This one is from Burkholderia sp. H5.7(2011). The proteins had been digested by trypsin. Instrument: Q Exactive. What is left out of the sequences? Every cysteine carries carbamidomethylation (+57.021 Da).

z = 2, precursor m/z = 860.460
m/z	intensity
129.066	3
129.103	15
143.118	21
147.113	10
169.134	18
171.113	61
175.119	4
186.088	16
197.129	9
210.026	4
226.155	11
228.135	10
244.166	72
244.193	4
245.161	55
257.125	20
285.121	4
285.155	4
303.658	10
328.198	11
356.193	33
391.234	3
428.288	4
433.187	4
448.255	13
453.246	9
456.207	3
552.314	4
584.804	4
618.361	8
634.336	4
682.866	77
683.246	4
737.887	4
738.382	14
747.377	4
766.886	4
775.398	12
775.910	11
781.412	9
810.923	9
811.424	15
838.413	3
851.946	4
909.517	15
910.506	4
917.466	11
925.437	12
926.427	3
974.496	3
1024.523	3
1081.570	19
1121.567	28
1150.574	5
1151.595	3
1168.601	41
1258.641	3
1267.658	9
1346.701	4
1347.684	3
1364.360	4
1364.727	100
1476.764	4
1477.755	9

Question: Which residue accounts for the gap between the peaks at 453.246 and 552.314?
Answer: A difference of 99.068 is observed; it matches valine (V), residue mass 99.068.

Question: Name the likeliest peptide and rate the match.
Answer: VAGQPVSGDKYGIGFPK - 0.99

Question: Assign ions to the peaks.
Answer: int AG (129.066), y1-H2O (129.103), a2 (143.118), y1 (147.113), int PV-CO (169.134), b2 (171.113), int GQ (186.088), int PV (197.129), y2-H2O (226.155), b3 (228.135), y2 (244.166), int AGQ (257.125), a4 (328.198), b4 (356.193), y3 (391.234), y4 (448.255), b5 (453.246), int PVSGD (456.207), b6 (552.314), y11 2+ (584.804), y6 (618.361), y12 2+ (634.336), y13 2+ (682.866), y14-H2O 2+ (737.887), y14-NH3 2+ (738.382), y15-NH3 2+ (766.886), y15 2+ (775.398), y16 2+ (810.923), y16 2+ M+1 (811.424), precursor-NH3 2+ (851.946), y8 (909.517), y10 (1081.570), y11 (1168.601), y12 (1267.658), y13-H2O (1346.701), y13-NH3 (1347.684), y13 (1364.727)

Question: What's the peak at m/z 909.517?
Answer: The ion y8 gives the peak at m/z 909.517; it corresponds to the last 8 residues (KYGIGFPK), charge 1+.

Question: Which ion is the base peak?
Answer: The peak at m/z 1364.727 belongs to y13, i.e. the last 13 residues (PVSGDKYGIGFPK), charge 1+.